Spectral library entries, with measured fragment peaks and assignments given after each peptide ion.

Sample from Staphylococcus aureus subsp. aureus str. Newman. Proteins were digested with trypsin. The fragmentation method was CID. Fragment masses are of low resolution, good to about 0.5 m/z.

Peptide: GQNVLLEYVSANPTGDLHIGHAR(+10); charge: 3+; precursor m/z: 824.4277
(331.22, 0.027)
(371.25, 0.034)
(399.28, 0.056) b4
(450.24, 0.048) y4
(495.37, 0.029)
(512.31, 0.039) b5
(591.67, 0.033)
(592.32, 0.082) y11(2+)
(625.41, 0.043) b6
(648.89, 0.031)
(649.57, 0.171) y12(2+)
(651.51, 0.031)
(684.80, 0.134)
(685.46, 0.058)
(706.50, 0.033)
(728.34, 0.486) y14(2+)
(737.45, 0.036) b7-NH3
(750.83, 0.037)
(754.58, 0.054) b7
(755.58, 0.044)
(756.74, 0.030)
(763.02, 0.030)
(764.54, 0.026)
(767.16, 0.149)
(771.18, 0.124)
(771.90, 0.146)
(777.86, 0.250) y15(2+)
(778.61, 0.085)
(789.27, 0.093)
(797.91, 0.037)
(802.27, 0.030)
(803.22, 0.026)
(804.30, 0.033)
(806.77, 0.178)
(812.85, 0.069)
(813.60, 0.031)
(814.97, 0.041)
(859.51, 0.434) y16(2+)
(900.52, 0.034) b8-NH3
(914.93, 0.068)
(917.54, 0.032) b8
(923.94, 0.445) y17(2+)
(924.58, 0.112)
(955.01, 0.042) b18(2+)
(968.84, 0.139)
(980.59, 0.837) y18(2+)
(988.74, 0.028)
(999.57, 0.032) b9-NH3
(1012.41, 0.098)
(1016.60, 0.092) b9
(1017.46, 0.036) b9+i
(1028.34, 0.042)
(1037.19, 1.000) y19(2+)
(1038.28, 0.033)
(1042.33, 0.027)
(1061.69, 0.070)
(1062.60, 0.042)
(1086.68, 0.190) y10 or y20(2+)
(1103.74, 0.054) b10
(1143.87, 0.253) y21(2+)
(1149.74, 0.032)
(1174.55, 0.026) b11
(1183.83, 0.034)
(1397.86, 0.039)
ID confidence: 0.99

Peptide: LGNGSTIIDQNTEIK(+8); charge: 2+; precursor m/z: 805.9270
(299.20, 0.113)
(405.34, 0.108)
(413.18, 0.101)
(494.88, 0.112)
(498.37, 0.194) y4
(512.42, 0.086) b6-H2O
(581.45, 0.105)
(607.52, 0.140)
(608.34, 0.164)
(612.50, 0.088) y5
(625.30, 0.156)
(626.36, 0.136)
(647.95, 0.085)
(671.37, 0.120)
(691.71, 0.091)
(692.71, 0.112)
(699.28, 0.110)
(712.29, 0.093)
(720.40, 0.103)
(721.35, 0.140)
(726.75, 0.095)
(728.64, 0.142)
(733.29, 0.104)
(738.62, 0.107) b8-H2O
(739.49, 0.122) b8-NH3
(740.67, 0.213) y6
(748.18, 0.173)
(753.47, 0.115)
(755.28, 0.106)
(756.57, 0.172) b8
(760.67, 0.094)
(761.53, 0.082)
(769.52, 0.114)
(770.67, 0.187)
(771.67, 0.096)
(779.10, 0.275)
(783.84, 0.146)
(785.62, 0.098)
(787.74, 0.807)
(788.55, 0.573)
(789.49, 0.147)
(791.08, 0.133)
(796.48, 0.236)
(797.15, 0.226) parent-H2O(2+)
(854.49, 0.134) b9-NH3
(855.49, 0.907) y7
(856.44, 0.157) y7+i
(939.54, 0.102)
(967.79, 0.148)
(968.64, 1.000) y8
(1033.94, 0.092)
(1076.73, 0.304)
(1077.72, 0.112)
(1081.80, 0.339) y9
(1097.69, 0.084)
(1098.62, 0.253)
(1125.80, 0.082)
(1126.79, 0.127)
(1182.83, 0.324) y10
(1212.81, 0.115)
(1213.66, 0.244)
(1269.72, 0.164) y11
(1311.76, 0.211)
(1312.81, 0.124)
ID confidence: 0.99

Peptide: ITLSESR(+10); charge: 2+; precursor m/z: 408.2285
(142.02, 0.073)
(152.13, 0.012)
(169.18, 0.018)
(185.17, 0.011)
(187.19, 0.131) a2
(197.17, 0.026) b2-H2O
(215.14, 0.253) b2
(256.16, 0.038)
(265.20, 0.015)
(272.15, 0.033) y2
(301.17, 0.055) y5(2+)
(310.21, 0.143) b3-H2O
(323.24, 0.011)
(337.19, 0.035)
(351.79, 0.026) y6(2+)
(358.75, 0.034)
(371.20, 0.012)
(372.51, 0.011)
(373.32, 0.011)
(380.12, 0.024)
(381.26, 0.011)
(382.63, 0.012)
(385.15, 0.056)
(386.45, 0.022)
(389.45, 0.011)
(390.37, 0.041)
(396.21, 0.031)
(397.38, 0.017)
(399.01, 0.854) parent-H2O(2+)
(399.66, 0.034)
(401.19, 0.066) y3
(413.27, 0.010)
(479.51, 0.012)
(487.26, 0.028)
(488.29, 0.266) y4
(497.77, 0.014)
(498.41, 0.013)
(499.65, 0.012)
(516.35, 0.025) a5
(526.27, 0.015)
(536.64, 0.011)
(542.37, 0.016)
(544.48, 0.013)
(548.20, 0.015)
(583.37, 0.022) y5-H2O
(600.37, 0.075)
(601.37, 1.000) y5
(602.29, 0.025) y5+i
(701.73, 0.020)
(702.45, 0.150) y6
(712.47, 0.022)
ID confidence: 0.99

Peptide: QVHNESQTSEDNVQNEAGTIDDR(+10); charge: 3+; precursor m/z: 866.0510
(300.18, 0.097) y2
(345.36, 0.089)
(415.34, 0.149) y3
(462.77, 0.098)
(528.39, 0.138) y4
(565.29, 0.188)
(588.72, 0.102)
(620.07, 0.099)
(629.43, 0.153) y5
(681.51, 0.119)
(685.60, 0.188) b12(2+)
(686.58, 0.409) y6
(709.48, 0.157)
(710.57, 0.093)
(711.64, 0.102)
(717.16, 0.196)
(726.29, 0.365)
(727.01, 0.182)
(735.05, 0.418) b13(2+)
(757.52, 0.363) y7
(758.64, 0.104) y7+i
(759.54, 0.123)
(782.07, 0.138)
(789.94, 0.126)
(799.32, 0.096) b14(2+)
(806.53, 0.134) b7-NH3
(813.62, 0.268)
(822.56, 0.134)
(823.72, 0.097)
(828.62, 0.217)
(830.44, 0.113)
(831.59, 0.092)
(837.17, 0.101) y15(2+)
(838.95, 0.206)
(847.69, 0.563)
(848.58, 0.889)
(849.64, 0.390)
(851.98, 0.090)
(854.11, 0.228)
(854.78, 1.000)
(857.20, 0.137)
(894.61, 0.114)
(907.07, 0.159)
(912.07, 0.466)
(920.68, 0.118) b16(2+)
(939.36, 0.090)
(947.01, 0.120)
(947.74, 0.211)
(956.19, 0.316) b17(2+)
(999.66, 0.112)
(1000.58, 0.238) y9
(1017.72, 0.107)
(1026.70, 0.121)
(1035.38, 0.093) b19(2+)
(1069.47, 0.111)
(1074.07, 0.210)
(1083.05, 0.269)
(1091.92, 0.091) b20(2+)
(1111.80, 0.106)
(1127.53, 0.094)
(1128.70, 0.378) y10
(1129.60, 0.212) y10+i
(1140.49, 0.164)
(1149.02, 0.161) b21(2+)
ID confidence: 0.99